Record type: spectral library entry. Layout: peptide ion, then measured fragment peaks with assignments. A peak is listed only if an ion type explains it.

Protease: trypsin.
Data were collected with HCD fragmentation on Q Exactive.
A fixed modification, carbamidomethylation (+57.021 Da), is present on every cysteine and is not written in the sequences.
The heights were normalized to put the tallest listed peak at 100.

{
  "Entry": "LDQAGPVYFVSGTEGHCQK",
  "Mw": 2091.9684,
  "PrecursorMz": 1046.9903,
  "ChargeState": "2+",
  "mz_values": [169.133,197.128,357.176,435.206,629.280,681.357,804.878,916.397,1003.429,1102.486,1249.568,1412.633,1608.761,1665.769],
  "intensity_values": [27,21,42,23,30,26,37,81,100,55,79,78,36,73],
  "ann": ["internal PV-28","internal PV","b3","y3","y5","b7","y14^2","y8","y9","y10","y11","y12","y14","y15"]
}
Posterior probability: 0.99

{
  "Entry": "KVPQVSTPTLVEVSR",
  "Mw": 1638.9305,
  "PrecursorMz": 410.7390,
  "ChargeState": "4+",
  "mz_values": [158.092,161.092,171.113,175.119,181.097,181.113,189.087,199.108,201.123,226.119,227.144,228.170,229.119,245.125,262.151,294.181,311.684,312.191,325.188,325.221,343.209,361.219,436.259,450.761,453.281,472.251,490.262,513.263,535.323,552.351,589.332,639.376,702.415,722.422,723.405,740.430,803.463,900.509,920.520,938.534],
  "intensity_values": [7,4,14,20,15,3,3,15,9,38,4,9,7,15,32,7,4,6,16,4,4,49,10,18,29,18,100,5,4,7,42,3,27,5,3,12,19,14,17,12],
  "ann": ["y1-17","internal ST-28","internal TP-28","y1","internal TP-18","y3^2","internal ST","internal TP","internal VE-28","internal PQ","b4^2","b2","internal VE","y2-17","y2","internal PTL-18","b6-17^2","internal PTL","internal VPQ","b3","y3-18","y3","b4-17","y8^2","b4","y4-18","y4","internal PQVST","b5-17","b5","y5","b6","y6","b7-18","b7-17","b7","y7","y8","b9-18","b9"]
}
Posterior probability: 0.99